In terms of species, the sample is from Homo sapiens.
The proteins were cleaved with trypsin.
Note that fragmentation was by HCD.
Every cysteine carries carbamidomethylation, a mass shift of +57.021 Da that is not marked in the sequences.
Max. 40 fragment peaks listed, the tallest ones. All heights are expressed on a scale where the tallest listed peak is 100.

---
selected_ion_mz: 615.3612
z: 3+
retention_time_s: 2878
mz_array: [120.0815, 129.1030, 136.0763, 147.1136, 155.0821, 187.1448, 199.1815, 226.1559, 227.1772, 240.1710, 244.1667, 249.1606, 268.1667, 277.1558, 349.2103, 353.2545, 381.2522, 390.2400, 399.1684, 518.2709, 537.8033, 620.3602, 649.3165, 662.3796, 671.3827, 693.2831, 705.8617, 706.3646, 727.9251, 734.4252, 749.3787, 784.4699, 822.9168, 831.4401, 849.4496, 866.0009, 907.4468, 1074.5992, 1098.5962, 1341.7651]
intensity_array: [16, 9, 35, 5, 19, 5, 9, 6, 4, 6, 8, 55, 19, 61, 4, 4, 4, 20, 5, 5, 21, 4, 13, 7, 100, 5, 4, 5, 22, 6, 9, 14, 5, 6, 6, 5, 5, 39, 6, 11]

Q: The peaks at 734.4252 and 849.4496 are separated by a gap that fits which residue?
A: Observed difference: 115.0244. Matching residue: aspartate (D). Residue mass: 115.0269.

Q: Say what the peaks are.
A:
- y1, 147.1136
- y2, 244.1667
- y6, 734.4252
- y7, 849.4496
- y9, 1074.5992
- y9^2, 537.8033
- y12, 1341.7651
- y12^2, 671.3827
- y13^2, 727.9251
- y14^2, 784.4699
- y15^2, 866.0009
- b2, 277.1558
- b3, 390.2400
- y1-H2O, 129.1030
- y2-H2O, 226.1559
- y7-H2O, 831.4401
- y12-H2O^2, 662.3796
- a2, 249.1606
- internal PG, 155.0821
- internal II-CO, 199.1815
- internal II, 227.1772
- internal IPG, 268.1667
- internal IIPG, 381.2522
- immonium F, 120.0815
- immonium Y, 136.0763

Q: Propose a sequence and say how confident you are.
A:
#1 LYIIPGIPKDTKFNPK 0.99